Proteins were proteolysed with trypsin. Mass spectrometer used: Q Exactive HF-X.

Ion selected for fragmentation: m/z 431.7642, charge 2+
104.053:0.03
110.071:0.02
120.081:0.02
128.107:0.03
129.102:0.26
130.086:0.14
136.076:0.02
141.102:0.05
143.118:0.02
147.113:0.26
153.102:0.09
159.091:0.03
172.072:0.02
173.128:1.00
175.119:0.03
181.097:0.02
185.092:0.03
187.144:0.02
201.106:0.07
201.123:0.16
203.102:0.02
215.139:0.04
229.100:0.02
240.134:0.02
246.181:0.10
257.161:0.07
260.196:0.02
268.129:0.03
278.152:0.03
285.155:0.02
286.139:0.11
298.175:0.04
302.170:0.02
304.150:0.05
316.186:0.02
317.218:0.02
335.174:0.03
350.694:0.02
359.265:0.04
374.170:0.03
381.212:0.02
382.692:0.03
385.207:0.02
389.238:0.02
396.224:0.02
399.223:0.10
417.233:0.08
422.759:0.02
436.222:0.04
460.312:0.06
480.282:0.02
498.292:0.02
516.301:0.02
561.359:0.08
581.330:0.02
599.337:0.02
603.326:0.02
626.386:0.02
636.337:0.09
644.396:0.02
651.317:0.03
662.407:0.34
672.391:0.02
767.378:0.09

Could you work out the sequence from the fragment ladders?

At charge 2+, a precursor m/z of 431.7642 gives a neutral mass of 861.514 Da.

Stepping through the y ions from the C-terminus, beginning from water plus a proton (19.018):
y1 147.113: +128.095 = K
y2 246.181: +99.068 = V
y3 359.265: +113.084 = L/I
y4 460.312: +101.047 = T
y5 561.359: +101.047 = T
y6 662.407: +101.048 = T
Delta (MH+ - last y): 200.11 = possibly L/I + S, or T + V (order not shown)

We read the b series from the N-terminus, starting from a proton (1.007):
b2 201.123: +200.116 = possibly L/I + S, or T + V (order not shown)
b3 302.170: +101.047 = T

Sequence with mass gaps: [200.116 Da]TTTLVK. Mass does not tell L from I, so L stands for either.

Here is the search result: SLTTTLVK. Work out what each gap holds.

200.116 = SL (calculated 200.116)
The whole peptide comes to 861.517 Da, against 861.514 measured.

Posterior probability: 99%
Annotation: 173.128 = a2, 662.407 = y6, 129.102 = y1-H2O, 147.113 = y1, 201.123 = b2, 130.086 = y1-NH3, 286.139 = internal TTT-H2O, 246.181 = y2, 561.359 = y5, 417.233 = internal LTTT, 460.312 = y4, 304.150 = internal TTT, 215.139 = internal LT, 359.265 = y3, 298.175 = internal LTT-H2O, 185.092 = internal TT-H2O, 187.144 = internal LT-CO, 422.759 = precursor-H2O^2+, 203.102 = internal TT, 316.186 = internal LTT, 644.396 = y6-H2O, 599.337 = b6-H2O, 302.170 = b3, 385.207 = b4-H2O